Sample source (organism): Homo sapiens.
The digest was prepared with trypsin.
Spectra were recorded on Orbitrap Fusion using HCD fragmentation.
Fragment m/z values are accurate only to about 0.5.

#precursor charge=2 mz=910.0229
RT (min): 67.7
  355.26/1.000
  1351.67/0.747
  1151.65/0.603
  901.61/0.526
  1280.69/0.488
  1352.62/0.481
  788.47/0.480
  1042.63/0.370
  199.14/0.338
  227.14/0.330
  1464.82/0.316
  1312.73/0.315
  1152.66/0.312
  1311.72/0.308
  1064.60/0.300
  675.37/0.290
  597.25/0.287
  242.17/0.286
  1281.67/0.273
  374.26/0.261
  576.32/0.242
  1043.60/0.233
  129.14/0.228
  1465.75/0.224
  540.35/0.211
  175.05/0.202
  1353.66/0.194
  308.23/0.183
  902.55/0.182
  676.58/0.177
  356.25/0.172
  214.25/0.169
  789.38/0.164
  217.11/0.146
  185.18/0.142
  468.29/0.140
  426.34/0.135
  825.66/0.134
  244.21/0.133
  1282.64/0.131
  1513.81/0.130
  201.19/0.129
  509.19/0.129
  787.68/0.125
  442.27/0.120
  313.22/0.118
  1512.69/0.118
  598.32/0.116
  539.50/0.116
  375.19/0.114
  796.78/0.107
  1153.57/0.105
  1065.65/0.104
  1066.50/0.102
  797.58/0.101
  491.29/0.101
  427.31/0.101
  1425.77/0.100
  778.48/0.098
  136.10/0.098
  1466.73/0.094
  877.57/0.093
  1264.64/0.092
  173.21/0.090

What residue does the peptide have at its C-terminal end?
That is arginine (R).

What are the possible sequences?
ILQIAESYLIVSDKAR
Confidence: near certain

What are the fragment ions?
136.10: imm Y
175.05: y1
199.14: a2
227.14: b2
355.26: b3
374.26: y3
468.29: b4
539.50: b5
576.32: y5
675.37: y6
788.47: y7
789.38: y7 M+1
1064.60: y9
1065.65: y9 M+1
1151.65: y10
1152.66: y10 M+1
1280.69: y11
1281.67: y11 M+1
1312.73: b12-H2O
1351.67: y12
1352.62: y12 M+1
1464.82: y13
1465.75: y13 M+1

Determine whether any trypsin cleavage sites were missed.
Cleavage did not occur after K14; the total is 1.